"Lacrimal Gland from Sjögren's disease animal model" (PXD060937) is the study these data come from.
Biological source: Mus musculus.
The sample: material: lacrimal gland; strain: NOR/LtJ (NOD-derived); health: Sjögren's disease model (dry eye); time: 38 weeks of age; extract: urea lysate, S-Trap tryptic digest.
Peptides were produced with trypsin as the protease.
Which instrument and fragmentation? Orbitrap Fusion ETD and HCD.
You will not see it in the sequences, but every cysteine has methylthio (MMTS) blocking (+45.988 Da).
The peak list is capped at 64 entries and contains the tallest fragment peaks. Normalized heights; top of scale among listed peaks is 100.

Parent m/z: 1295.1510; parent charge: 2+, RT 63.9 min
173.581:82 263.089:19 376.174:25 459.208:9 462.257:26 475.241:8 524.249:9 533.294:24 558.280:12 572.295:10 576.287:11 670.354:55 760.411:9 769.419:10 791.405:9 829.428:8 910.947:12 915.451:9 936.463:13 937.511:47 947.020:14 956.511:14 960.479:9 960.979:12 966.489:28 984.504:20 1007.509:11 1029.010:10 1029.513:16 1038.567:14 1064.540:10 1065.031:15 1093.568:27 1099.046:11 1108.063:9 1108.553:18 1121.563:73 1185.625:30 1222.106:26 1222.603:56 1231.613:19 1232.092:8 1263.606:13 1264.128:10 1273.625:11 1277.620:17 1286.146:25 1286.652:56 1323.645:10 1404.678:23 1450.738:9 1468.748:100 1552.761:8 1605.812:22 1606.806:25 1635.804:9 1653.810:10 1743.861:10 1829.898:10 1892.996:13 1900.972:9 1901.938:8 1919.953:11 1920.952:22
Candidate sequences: {"CLLVTLASHHPADFTPAVHASLDK": "firm"}
Mods: only the fixed ones; Formula: C115H181N31O33S2; Calculated mass: 2588.2879 Da; Backbone bonds with an ion: 15 of 23; Measured neutral mass: 2588.287 Da
Annotated peaks: b2+ (263.089), b3+ (376.174), int(SHHP) (459.208), y4+ (462.257), b4+ (475.241), y5+ (533.294), b5-H2O+ (558.280), b5+ (576.287), y6+ (670.354), b7+ (760.411), y7+ (769.419), b8-H2O+ (829.428), b17++ (910.947), y17++ (915.451), y9+ (937.511), a9+ (956.511), b18++ (960.479), b18++ isotope (960.979), b9-H2O+ (966.489), b9+ (984.504), y19++ (1007.509), b19++ (1029.010), b19++ isotope (1029.513), y10+ (1038.567), a10+ (1093.568), b21-H2O++ (1099.046), b10+ (1121.563), y11+ (1185.625), b23++ (1222.106), b23++ isotope (1222.603), prec-H2O++ (1286.146), prec-NH3++ (1286.652), b13+ (1404.678), y14-H2O+ (1450.738), y14+ (1468.748), y15+ (1605.812), y15+ isotope (1606.806), y17+ (1829.898), b18-H2O+ (1901.938), b18+ (1919.953), b18+ isotope (1920.952)